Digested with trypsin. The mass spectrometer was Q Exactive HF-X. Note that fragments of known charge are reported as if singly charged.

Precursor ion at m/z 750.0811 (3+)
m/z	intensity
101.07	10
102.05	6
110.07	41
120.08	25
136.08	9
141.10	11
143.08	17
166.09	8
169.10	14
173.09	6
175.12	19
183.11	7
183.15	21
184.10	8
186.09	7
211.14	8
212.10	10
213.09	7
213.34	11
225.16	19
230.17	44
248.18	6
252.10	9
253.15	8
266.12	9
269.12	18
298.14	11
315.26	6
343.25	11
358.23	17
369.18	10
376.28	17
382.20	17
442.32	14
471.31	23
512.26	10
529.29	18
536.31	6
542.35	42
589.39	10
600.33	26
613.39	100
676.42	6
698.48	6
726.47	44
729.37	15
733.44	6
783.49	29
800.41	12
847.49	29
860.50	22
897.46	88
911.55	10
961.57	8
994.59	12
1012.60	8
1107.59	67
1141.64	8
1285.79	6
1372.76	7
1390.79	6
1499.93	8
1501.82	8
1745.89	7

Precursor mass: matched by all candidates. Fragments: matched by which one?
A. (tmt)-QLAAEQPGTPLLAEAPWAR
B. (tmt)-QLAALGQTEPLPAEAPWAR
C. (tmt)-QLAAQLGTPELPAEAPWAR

Answer: B
Matched ions (b and y): 9 for A, 16 for B and 12 for C.

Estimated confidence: 0.99
Explained peaks:
m/z 175.12: y1
m/z 529.29: y4
m/z 600.33: y5
m/z 729.37: y6
m/z 800.41: y7
m/z 897.46: y8
m/z 1107.59: y10
m/z 358.23: b1
m/z 471.31: b2
m/z 542.35: b3
m/z 613.39: b4
m/z 726.47: b5
m/z 783.49: b6
m/z 911.55: b7
m/z 1012.60: b8
m/z 1141.64: b9
m/z 512.26: y4-NH3
m/z 994.59: b8-H2O
m/z 698.48: a5
m/z 141.10: int(PA-CO)
m/z 143.08: int(AA)
m/z 169.10: int(PA)
m/z 183.15: int(PL-CO)
m/z 186.09: int(GQ)
m/z 211.14: int(PL)
m/z 298.14: int(PAE)
m/z 369.18: int(PAEA)
m/z 101.07: imm(Q)
m/z 102.05: imm(E)
m/z 230.17: tag ion